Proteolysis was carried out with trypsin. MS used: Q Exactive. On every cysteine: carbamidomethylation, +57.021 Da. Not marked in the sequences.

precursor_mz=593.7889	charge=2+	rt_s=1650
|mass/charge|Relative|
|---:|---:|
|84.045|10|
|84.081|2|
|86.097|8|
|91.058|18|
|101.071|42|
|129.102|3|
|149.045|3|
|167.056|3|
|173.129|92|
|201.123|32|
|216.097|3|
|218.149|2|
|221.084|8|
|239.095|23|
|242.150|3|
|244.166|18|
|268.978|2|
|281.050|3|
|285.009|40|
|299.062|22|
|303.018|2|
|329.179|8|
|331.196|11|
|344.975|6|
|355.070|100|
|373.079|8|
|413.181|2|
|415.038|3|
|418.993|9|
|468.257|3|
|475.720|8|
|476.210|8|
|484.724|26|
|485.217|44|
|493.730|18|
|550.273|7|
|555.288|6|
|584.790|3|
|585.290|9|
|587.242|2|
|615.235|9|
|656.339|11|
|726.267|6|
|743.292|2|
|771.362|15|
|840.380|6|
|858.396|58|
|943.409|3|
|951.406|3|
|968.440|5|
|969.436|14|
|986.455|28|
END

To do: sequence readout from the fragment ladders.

In neutral form, the 2+ precursor at m/z 593.7889 has a mass of 1185.563 Da.

Here is the y series, read from the C-terminus and starting from water plus a proton (19.018):
y2 244.166: +225.148 = a gap (could be K + P, in either order)
y3 331.196: +87.030 = S
y4 468.257: +137.061 = H
y5 555.288: +87.031 = S
y6 656.339: +101.051 = T
y7 771.362: +115.023 = D
y8 858.396: +87.034 = S
y9 986.455: +128.059 = Q
Taking the last y ion from MH+ leaves 200.12 = a gap (could be L/I + S, or T + V, in either order)

b series, N-terminal residue first, counted from a proton (1.007):
b2 201.123: +200.116 = a gap (could be L/I + S, or T + V, in either order)
b3 329.179: +128.056 = Q
b(n) 943.409: +614.230 = an open gap
From: last b ion; to: whole peptide (MH+ - H2O); difference: 225.15 = a gap (could be K + P, in either order)

Putting the steps together: (200.116 Da)QSDTSHS(225.148 Da). This is not a full sequence.

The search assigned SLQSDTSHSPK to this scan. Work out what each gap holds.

SL accounts for the 200.116 gap (calc. 200.116).
PK accounts for the 225.148 gap (calc. 225.148).
The peptide's calculated mass is 1185.563 Da.

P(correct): 0.99
Matched peaks:
  173.13 a2
  858.40 y8
  485.22 y9-17^2
  101.07 immonium Q
  201.12 b2
  986.46 y9
  484.72 y9-18^2
  493.73 y9^2
  244.17 y2
  771.36 y7
  969.44 y9-17
  656.34 y6
  331.20 y3
  84.05 immonium Q-17
  86.10 immonium L/I
  329.18 b3
  550.27 y10^2
  840.38 y8-18
  555.29 y5
  968.44 y9-18
  584.79 prec-18^2
  242.15 int. LQ
  943.41 b9
  216.10 int. QS
  129.10 y1-18
  468.26 y4
  413.18 int. TSHS
  84.08 immonium K-17